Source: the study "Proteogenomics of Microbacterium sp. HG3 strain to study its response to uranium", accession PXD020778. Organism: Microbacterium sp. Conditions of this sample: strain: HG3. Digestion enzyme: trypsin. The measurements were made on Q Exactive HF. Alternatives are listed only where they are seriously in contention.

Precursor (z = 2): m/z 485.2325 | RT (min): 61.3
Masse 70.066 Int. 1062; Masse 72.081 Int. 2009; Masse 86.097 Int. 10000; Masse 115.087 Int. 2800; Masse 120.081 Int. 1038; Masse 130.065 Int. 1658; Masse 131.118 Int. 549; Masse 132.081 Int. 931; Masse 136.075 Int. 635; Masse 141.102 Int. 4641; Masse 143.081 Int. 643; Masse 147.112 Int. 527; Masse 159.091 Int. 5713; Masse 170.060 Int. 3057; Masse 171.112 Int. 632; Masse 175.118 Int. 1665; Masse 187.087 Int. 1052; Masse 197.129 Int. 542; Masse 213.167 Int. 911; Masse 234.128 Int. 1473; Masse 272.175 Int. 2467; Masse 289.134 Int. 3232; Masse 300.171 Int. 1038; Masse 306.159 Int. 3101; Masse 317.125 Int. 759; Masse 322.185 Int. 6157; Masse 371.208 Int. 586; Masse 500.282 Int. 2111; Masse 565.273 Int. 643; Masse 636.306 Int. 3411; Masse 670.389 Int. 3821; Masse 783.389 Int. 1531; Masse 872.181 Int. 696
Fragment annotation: y1 (175.118) | y2 (322.185) | y5 (565.273) | y6 (636.306) | a2 (306.159) | immonium F (120.081) | immonium W (159.091)
Proposed peptide: WFAAGDFR (0.99)
Mods: none | Calculated monoisotopic mass: 968.4505 Da | Error: -0.0 ppm | Explained intensity: 31% | Bonds covered: 4 of 7 | Neutral mass: 968.450 Da